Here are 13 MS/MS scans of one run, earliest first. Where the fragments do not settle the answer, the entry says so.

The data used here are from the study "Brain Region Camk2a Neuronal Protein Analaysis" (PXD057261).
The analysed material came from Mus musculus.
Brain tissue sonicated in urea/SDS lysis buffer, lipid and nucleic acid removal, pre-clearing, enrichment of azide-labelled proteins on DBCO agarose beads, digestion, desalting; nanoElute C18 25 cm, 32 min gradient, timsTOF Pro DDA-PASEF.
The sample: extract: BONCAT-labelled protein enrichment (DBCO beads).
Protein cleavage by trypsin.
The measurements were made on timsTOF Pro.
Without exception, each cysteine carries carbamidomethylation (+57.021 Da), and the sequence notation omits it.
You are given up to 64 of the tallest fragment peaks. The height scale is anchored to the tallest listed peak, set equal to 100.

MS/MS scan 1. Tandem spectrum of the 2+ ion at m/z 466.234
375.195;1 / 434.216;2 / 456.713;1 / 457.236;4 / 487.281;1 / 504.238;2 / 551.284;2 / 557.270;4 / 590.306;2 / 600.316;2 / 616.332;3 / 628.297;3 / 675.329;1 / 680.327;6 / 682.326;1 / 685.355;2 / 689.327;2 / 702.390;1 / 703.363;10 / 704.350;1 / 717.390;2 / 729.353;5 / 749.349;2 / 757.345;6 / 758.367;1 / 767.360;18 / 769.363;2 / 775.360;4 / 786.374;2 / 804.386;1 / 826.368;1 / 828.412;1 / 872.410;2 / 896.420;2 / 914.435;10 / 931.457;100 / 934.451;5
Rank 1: RAAEEAER
Confidence in the match: fair, 70%
Not ruled out: VGREDAER - speculative, 10%
The evidence is split between these peptides.
Peaks accounted for for the first candidate: precursor 931.457; b7 757.345; a7 729.353; b5 557.270; y7 775.360; precursor-H2O 2+ 457.236; b6 628.297; y4 504.238; y3 375.195

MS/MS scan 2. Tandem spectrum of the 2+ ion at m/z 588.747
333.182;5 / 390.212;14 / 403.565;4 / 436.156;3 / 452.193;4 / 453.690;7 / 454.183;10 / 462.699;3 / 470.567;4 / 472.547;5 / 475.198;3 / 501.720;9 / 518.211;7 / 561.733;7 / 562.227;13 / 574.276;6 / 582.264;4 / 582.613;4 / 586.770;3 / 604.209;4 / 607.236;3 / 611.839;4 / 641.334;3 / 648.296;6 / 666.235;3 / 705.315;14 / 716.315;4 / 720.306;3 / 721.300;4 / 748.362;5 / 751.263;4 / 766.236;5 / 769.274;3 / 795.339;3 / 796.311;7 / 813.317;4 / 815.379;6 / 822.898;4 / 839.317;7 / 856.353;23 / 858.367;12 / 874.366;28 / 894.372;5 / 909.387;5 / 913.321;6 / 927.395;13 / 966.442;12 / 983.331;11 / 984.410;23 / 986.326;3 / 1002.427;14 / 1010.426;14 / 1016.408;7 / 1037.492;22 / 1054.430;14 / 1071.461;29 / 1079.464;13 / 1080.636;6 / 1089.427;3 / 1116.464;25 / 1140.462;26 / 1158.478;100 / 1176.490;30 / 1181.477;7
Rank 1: no reliable match

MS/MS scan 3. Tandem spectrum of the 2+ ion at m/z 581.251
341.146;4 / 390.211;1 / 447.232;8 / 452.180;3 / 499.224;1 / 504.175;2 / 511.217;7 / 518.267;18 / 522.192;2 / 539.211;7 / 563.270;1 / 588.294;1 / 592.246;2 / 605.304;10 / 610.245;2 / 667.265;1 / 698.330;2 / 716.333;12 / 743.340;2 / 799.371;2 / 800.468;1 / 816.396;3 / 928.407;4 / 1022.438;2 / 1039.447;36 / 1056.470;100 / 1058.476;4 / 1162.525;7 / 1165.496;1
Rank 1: unknown

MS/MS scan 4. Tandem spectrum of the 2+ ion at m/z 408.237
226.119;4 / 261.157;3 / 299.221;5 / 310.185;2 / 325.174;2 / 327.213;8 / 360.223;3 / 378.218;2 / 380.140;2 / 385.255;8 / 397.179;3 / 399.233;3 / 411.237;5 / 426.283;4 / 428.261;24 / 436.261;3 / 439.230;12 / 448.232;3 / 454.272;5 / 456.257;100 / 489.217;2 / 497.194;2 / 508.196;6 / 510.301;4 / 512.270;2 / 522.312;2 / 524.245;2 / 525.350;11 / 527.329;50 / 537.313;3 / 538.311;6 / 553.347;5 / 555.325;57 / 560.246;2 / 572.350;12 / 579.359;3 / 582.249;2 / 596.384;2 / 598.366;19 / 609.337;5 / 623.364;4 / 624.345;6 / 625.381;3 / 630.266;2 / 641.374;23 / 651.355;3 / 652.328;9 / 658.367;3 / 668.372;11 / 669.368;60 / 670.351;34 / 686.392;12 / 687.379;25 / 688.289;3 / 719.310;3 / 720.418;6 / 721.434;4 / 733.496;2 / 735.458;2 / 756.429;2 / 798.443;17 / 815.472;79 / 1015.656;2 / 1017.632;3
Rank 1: RGLEVNK
Confidence in the match: tentative, 40%
Peaks accounted for: b4 456.257; precursor 815.472; b6 669.368; b5 555.325; a5 527.329; a4 428.261; a6 641.374; b4-NH3 439.230; b3 327.213; a3 299.221; b5-H2O 537.313; y3 360.223; y2 261.157; b6-H2O 651.355; precursor-H2O 2+ 399.233; b3-NH3 310.185

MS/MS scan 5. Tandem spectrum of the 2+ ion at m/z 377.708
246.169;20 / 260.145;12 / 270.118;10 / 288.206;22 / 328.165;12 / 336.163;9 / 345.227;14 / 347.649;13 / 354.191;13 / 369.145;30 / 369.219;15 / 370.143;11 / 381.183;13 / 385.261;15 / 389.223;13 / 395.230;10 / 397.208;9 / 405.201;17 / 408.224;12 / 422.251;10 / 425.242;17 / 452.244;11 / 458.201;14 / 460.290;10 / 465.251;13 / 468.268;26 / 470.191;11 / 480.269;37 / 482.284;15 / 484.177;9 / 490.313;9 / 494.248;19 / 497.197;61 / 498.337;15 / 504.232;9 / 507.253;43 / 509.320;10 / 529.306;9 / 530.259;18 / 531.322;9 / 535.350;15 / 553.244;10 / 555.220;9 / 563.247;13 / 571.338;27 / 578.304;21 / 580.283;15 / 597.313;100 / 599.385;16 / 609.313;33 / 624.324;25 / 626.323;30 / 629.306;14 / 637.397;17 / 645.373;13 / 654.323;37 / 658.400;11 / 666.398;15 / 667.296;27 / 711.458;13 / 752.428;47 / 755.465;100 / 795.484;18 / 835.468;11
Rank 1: no reliable match

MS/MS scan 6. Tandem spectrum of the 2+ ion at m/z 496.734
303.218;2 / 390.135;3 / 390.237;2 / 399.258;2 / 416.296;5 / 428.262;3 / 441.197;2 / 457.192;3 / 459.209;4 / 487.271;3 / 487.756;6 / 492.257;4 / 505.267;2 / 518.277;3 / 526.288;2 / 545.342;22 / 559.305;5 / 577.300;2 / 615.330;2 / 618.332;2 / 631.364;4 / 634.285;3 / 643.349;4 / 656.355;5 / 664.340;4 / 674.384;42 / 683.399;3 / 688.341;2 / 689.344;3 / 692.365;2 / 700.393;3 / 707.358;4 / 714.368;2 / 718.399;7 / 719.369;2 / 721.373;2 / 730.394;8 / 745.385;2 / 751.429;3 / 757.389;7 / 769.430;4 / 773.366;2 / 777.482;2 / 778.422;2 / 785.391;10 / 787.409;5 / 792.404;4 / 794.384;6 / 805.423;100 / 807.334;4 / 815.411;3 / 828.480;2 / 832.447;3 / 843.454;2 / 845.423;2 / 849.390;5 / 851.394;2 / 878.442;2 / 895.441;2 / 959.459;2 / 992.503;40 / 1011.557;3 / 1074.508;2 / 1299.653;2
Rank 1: CNSLEEIK
Confidence in the match: fair, 65%
Peaks accounted for: y6 718.399; y5 631.364; y7-NH3 815.411; y6-H2O 700.393; y7 832.447; y4 518.277; b4-H2O 457.192

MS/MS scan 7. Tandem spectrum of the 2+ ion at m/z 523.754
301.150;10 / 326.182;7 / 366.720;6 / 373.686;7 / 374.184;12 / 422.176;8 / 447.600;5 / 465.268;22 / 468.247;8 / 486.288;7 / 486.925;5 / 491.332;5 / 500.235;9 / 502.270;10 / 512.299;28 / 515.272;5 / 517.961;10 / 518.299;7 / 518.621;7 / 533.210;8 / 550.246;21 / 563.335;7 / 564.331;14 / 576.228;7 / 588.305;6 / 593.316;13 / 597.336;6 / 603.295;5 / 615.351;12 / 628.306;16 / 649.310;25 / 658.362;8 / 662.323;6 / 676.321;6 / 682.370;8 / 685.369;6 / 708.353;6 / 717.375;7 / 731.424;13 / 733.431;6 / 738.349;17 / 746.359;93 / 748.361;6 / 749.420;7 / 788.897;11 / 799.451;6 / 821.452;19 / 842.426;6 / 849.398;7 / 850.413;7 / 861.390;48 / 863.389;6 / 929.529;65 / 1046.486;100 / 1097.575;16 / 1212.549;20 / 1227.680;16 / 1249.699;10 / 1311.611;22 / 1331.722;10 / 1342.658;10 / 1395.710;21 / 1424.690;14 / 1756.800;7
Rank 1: AQTPVQSCR
Confidence in the match: tentative, 60%
Peaks accounted for: y6 746.359; y5 649.310; y4 550.246; b3 301.150; y3 422.176; y4-NH3 533.210; y6 2+ 373.686

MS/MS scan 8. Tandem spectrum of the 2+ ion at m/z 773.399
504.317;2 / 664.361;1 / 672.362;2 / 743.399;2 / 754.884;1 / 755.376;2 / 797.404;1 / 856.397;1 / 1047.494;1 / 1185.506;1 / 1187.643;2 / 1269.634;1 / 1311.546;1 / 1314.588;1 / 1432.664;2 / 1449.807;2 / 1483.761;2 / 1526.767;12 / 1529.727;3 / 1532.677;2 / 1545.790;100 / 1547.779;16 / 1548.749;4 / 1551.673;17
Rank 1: SVGDERPATEPLFK
Confidence in the match: tentative, 60%
Peaks accounted for: precursor 1545.790; y10 1187.643; y4 504.317

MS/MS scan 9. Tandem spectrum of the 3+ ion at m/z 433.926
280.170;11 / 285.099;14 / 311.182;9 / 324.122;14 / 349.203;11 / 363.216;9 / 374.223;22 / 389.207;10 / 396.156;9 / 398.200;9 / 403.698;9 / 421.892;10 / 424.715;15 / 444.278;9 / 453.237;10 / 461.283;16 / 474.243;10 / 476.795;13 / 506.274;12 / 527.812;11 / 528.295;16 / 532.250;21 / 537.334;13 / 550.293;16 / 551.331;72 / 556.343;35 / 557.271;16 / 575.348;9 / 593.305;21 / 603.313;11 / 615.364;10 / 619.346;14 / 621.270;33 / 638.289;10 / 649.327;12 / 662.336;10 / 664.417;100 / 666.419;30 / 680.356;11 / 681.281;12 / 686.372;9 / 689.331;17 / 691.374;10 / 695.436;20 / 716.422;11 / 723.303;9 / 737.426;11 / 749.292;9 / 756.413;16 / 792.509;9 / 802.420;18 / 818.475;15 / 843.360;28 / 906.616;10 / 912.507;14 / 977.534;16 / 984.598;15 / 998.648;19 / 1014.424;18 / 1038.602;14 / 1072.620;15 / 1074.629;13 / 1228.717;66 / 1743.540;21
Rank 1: unidentified

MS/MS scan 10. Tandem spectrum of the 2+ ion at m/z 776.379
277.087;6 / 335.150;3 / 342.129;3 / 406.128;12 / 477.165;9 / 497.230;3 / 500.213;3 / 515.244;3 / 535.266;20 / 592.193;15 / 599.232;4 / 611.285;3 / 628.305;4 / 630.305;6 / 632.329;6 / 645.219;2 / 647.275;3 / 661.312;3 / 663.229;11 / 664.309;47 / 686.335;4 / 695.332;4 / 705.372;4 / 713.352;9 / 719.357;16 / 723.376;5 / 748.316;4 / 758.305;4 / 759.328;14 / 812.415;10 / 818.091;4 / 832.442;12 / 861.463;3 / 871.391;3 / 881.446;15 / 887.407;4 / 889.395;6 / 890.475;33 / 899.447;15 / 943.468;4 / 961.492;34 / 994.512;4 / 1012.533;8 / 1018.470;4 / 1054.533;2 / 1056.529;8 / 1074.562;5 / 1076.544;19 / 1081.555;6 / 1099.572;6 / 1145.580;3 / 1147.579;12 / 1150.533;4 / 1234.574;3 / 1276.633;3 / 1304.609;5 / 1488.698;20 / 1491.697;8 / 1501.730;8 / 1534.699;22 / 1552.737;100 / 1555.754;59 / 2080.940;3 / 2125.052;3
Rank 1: unidentified
Seems to contain ions of: M[Oxidation]EEADALIESLCR (2+, m/z 776.86): b2 277.087; y2 335.150; b3 406.128; b4 477.165; y4 535.266; b5 592.193; b6 663.229; y5 664.309; b8 889.395; y7 890.475; y9 1076.544; y10 1147.579

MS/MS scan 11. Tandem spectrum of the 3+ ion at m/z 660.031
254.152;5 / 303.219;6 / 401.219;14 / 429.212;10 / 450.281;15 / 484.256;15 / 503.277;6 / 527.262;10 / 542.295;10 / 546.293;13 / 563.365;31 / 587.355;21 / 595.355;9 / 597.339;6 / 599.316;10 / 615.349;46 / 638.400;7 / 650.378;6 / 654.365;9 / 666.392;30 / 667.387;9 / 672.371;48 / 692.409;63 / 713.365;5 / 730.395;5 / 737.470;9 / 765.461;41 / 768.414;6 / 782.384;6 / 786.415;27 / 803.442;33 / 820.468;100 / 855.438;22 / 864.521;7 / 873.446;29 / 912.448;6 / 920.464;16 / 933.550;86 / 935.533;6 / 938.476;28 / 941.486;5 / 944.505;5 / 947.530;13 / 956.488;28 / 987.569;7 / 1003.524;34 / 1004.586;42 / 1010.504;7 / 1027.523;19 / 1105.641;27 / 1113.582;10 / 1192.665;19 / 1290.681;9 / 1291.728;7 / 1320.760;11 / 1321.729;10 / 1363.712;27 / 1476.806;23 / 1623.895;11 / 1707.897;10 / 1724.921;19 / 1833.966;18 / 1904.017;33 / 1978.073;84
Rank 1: none found

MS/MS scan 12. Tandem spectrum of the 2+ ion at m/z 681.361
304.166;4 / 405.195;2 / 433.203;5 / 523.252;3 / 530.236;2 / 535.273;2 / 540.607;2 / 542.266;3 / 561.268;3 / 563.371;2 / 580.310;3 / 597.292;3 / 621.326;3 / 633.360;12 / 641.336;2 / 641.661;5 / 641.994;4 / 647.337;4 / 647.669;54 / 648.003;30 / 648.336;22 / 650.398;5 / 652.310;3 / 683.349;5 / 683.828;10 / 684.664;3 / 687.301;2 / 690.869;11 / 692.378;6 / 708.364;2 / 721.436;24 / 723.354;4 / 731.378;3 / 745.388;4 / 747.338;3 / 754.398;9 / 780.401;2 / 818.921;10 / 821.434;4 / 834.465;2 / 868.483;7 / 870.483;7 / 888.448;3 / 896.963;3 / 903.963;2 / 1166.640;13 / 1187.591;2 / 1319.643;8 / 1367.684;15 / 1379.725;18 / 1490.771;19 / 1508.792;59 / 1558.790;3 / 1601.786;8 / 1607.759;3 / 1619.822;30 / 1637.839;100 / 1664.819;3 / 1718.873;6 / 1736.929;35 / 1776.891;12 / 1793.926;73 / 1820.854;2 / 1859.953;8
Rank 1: none found

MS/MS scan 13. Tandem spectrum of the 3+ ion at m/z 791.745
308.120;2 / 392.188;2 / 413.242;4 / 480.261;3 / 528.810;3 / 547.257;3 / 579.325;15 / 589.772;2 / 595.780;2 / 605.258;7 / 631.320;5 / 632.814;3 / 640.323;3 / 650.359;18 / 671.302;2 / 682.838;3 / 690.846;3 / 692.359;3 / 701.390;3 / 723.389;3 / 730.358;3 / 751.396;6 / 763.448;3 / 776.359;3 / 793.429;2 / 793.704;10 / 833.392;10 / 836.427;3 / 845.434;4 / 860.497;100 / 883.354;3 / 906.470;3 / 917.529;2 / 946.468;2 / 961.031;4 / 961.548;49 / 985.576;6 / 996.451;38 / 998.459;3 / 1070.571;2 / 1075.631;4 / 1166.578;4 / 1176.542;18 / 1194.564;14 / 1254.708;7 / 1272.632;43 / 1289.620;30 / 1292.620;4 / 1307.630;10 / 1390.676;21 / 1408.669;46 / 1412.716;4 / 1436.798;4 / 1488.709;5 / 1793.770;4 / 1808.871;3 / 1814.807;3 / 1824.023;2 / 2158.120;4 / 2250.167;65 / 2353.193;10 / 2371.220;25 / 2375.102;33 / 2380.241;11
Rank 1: no peptide assigned